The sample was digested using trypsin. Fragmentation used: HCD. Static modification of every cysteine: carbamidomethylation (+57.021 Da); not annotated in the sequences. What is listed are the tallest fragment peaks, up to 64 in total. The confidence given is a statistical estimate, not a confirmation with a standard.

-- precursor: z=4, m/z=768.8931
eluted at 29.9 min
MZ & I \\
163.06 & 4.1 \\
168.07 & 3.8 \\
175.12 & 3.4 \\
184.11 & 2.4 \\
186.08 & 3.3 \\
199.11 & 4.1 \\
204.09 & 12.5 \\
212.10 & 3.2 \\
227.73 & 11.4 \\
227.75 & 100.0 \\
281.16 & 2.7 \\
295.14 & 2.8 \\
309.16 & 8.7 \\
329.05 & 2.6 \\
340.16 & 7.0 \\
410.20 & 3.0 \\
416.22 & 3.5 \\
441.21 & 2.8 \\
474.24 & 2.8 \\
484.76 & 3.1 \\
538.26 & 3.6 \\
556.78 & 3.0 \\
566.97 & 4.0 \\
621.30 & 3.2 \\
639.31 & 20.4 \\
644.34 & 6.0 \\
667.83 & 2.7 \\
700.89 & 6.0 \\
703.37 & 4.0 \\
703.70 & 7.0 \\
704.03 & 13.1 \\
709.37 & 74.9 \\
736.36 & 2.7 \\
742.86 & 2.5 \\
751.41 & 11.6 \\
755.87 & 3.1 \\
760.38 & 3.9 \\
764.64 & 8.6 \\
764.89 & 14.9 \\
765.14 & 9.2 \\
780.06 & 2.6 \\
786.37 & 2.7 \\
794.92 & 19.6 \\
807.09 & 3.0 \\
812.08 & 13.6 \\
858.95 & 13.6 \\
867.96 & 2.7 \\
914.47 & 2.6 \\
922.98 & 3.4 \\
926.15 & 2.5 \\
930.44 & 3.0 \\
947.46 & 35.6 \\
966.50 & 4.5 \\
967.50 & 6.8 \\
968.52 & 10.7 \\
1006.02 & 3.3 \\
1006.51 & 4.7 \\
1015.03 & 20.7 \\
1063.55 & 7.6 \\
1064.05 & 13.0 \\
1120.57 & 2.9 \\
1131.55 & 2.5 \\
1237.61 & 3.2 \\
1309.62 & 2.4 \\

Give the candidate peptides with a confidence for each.
* TPTPQNPPNPPSQQSTLYRPPSSLAPGSR (prob. 0.99)

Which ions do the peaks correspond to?
175.12 [y1] | 184.11 [int. NP-CO] | 199.11 [b2] | 212.10 [int. NP] | 309.16 [int. NPP] | 340.16 [int. PQN] | 410.20 [int. PPSQ] | 416.22 [y4] | 441.21 [int. TPQN] | 484.76 [y10^2] | 538.26 [int. PTPQN] | 621.30 [b6-H2O] | 639.31 [b6] | 644.34 [y12^2] | 700.89 [y13^2] | 709.37 [y20^3] | 736.36 [b7] | 751.41 [y14^2] | 764.64 [prec-NH3^4] | 764.89 [prec-NH3^4 M+1] | 765.14 [prec-NH3^4 M+2] | 794.92 [y15^2] | 812.08 [y23^3] | 858.95 [y16^2] | 914.47 [y17-NH3^2] | 922.98 [y17^2] | 930.44 [b9-NH3] | 947.46 [b9] | 966.50 [y18^2] | 968.52 [y10] | 1006.02 [y19-H2O^2] | 1006.51 [y19-NH3^2] | 1015.03 [y19^2] | 1063.55 [y20^2] | 1064.05 [y20^2 M+1] | 1120.57 [y21^2]

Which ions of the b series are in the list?
b2, b6, b7 and b9.

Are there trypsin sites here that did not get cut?
The peptide contains none.

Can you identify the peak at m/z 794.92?
The identity of the m/z 794.92 peak is y15^2: the last 15 residues (STLYRPPSSLAPGSR), charge 2+.

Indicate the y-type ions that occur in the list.
y1, y4, y10, y12, y13, y14, y15, y16, y17, y18, y19, y20, y21 and y23.